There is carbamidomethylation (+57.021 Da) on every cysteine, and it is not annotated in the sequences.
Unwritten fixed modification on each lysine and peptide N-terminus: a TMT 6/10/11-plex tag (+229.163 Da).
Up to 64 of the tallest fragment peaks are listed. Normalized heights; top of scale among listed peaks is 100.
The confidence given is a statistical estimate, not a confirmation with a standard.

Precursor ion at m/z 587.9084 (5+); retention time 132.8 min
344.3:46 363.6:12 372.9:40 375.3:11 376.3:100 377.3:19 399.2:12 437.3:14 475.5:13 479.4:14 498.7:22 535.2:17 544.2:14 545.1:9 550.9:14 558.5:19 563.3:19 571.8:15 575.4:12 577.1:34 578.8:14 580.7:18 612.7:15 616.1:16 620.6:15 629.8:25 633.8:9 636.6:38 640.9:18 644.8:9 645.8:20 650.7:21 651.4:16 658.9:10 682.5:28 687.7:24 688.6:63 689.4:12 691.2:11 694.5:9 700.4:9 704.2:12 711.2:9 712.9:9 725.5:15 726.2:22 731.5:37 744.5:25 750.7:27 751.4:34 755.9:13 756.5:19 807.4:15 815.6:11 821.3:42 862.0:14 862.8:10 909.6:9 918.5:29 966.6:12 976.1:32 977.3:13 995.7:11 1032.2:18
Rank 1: VEAPSLDVHMDSPDINIEGPDVK [0.90]
Formula: C122[13C]8H209N29[15N]2O43S | Calculated monoisotopic mass: 2934.5050 Da | Matched intensity: 26% | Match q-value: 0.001 | Taxon: Homo sapiens | Residues whose order the peaks leave open: V1-S12, P13-D14, N16-I17, P20-D21
Fragment annotation: y1+ 376.3, y2+ 475.5, y4+ 687.7, y4++ 344.3, y5+ 744.5, y5++ 372.9, b12++ 755.9, b14++ 862.0, b15++ 918.5, b17++ 1032.2, y1+ isotope 377.3

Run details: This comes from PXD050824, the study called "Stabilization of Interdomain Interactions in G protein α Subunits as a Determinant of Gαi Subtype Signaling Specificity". Sample: Homo sapiens. Proteolytic enzyme: trypsin. Peptides were fragmented with CID and the spectra were recorded on Orbitrap Fusion. The fragment scans are low resolution (about ±0.5 m/z).